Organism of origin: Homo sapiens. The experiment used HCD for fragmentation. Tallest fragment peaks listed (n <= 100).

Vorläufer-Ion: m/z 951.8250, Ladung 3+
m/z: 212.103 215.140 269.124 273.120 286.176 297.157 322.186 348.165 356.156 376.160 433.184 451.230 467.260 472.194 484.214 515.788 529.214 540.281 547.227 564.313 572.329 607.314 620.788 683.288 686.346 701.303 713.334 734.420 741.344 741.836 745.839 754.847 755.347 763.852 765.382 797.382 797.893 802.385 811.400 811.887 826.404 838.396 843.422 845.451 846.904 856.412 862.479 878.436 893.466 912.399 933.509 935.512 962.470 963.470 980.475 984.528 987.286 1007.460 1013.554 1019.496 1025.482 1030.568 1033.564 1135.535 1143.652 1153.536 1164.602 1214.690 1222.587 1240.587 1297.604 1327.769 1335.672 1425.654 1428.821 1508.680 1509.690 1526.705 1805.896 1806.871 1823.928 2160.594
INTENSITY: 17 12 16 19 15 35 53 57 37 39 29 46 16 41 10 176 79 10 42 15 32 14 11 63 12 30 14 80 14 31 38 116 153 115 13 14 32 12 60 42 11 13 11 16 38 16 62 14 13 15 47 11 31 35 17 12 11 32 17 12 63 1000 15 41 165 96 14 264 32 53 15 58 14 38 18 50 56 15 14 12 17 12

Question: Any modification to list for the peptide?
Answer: Yes, the peptide carries carbamylation on the N-terminus.

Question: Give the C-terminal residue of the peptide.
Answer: R, arginine.

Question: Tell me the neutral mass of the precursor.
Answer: Computed: 2852.453 Da. Method: (m/z − 1.00728) × 3.

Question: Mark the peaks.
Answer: 322.19: y2 | 451.23: y3 | 564.31: y4 | 734.42: y6 | 862.48: y7 | 933.51: y8 | 467.26: y8 2+ | 1030.57: y9 | 515.79: y9 2+ | 1143.65: y10 | 572.33: y10 2+ | 1214.69: y11 | 1327.77: y12 | 1428.82: y13 | 547.23: b7 | 701.30: b9 | 912.40: b12 | 1025.48: b13 | 1153.54: b14 | 1240.59: b15 | 1297.60: b16 | 1425.65: b17 | 1526.71: b18 | 845.45: y7-NH3 | 1013.55: y9-NH3 | 472.19: b6-H2O | 529.21: b7-H2O | 683.29: b9-H2O | 1007.46: b13-H2O | 1135.54: b14-H2O | 1508.68: b18-H2O | 1509.69: b18-NH3 | 1805.90: b21-H2O | 1806.87: b21-NH3 | 212.10: internal-GPG | 215.14: internal-TI | 269.12: internal-GPGG | 273.12: internal-QSG | 286.18: internal-TIA | 297.16: internal-PAQ | 540.28: internal-PGGLQS

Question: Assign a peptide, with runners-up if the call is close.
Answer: [Carbamyl]-GGGFGAGPGPGGLQSGQTIALPAQGLIEFR
Match probability: 0.99
Alternatives: none